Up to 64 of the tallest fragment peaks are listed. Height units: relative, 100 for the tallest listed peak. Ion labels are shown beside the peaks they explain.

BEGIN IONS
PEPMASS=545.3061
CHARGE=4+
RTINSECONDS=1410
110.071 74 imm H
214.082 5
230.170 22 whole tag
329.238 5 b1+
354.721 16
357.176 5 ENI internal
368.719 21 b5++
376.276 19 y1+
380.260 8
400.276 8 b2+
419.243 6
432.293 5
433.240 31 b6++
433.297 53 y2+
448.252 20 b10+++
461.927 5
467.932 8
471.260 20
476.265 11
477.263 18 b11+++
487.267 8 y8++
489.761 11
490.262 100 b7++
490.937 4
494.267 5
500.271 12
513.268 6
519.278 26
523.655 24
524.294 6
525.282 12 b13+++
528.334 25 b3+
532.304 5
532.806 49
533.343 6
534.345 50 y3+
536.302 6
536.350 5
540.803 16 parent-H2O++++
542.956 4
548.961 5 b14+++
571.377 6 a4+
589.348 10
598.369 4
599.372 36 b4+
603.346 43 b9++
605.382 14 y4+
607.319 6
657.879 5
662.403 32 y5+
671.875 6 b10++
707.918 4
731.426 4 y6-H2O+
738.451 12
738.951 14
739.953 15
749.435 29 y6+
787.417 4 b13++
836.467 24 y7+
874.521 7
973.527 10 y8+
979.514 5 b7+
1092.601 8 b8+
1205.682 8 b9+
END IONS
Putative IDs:
1. (tmt)-VAQAHENIIHSSGATGK(tmt) | secure, 99%
Molecular formula: C88[13C]8H158N26[15N]2O29
Share of listed intensity explained: 69%
Backbone bonds with an ion: 16 of 16
Species: Felis catus

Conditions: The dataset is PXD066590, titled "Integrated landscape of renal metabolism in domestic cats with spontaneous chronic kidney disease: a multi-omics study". The specimen is from Felis catus. Recorded for this sample: material: kidney medulla. Proteins were proteolysed with trypsin. Data acquired on Orbitrap Fusion Lumos.